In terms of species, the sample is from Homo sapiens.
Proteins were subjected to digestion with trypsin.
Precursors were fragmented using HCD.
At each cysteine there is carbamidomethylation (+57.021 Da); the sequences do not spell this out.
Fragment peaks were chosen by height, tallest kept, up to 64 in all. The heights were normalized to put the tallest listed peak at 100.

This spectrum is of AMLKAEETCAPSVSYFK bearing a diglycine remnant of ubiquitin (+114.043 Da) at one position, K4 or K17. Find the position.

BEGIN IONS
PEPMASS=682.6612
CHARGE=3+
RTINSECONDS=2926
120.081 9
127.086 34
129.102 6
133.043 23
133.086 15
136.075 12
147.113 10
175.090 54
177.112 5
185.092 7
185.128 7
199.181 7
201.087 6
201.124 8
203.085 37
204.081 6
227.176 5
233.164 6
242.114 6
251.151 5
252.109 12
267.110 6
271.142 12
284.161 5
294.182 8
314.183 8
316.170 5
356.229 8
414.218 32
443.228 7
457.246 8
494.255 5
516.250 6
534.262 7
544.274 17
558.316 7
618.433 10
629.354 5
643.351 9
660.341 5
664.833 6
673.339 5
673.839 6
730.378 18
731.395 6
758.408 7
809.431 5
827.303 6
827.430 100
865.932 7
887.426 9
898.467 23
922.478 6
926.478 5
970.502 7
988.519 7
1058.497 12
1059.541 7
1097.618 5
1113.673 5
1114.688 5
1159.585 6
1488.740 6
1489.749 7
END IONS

Checked against y7++ at 414.218, y7 at 827.430 and y8 at 898.467: K4 fits, no fit for K17. The modification is placed on K4, which gives AMLK(+114.04)AEETCAPSVSYFK.

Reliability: near certain
Annotated peaks:
147.11,y1
294.18,y2
457.25,y3
544.27,y4
643.35,y5
730.38,y6
827.43,y7
414.22,y7++
898.47,y8
1058.50,y9
865.93,y14++
203.09,b2
316.17,b3
558.32,b4
629.35,b5
758.41,b6
887.43,b7
129.10,y1-H2O
809.43,y7-H2O
271.14,b4-NH3++
175.09,a2
185.09,int PS
201.09,int AE
284.16,int PSV
314.18,int K(+114.04)A
356.23,int LK(+114.04)
443.23,int K(+114.04)AE
534.26,int PSVSY
120.08,F immonium
133.04,C(cam) immonium
136.08,Y immonium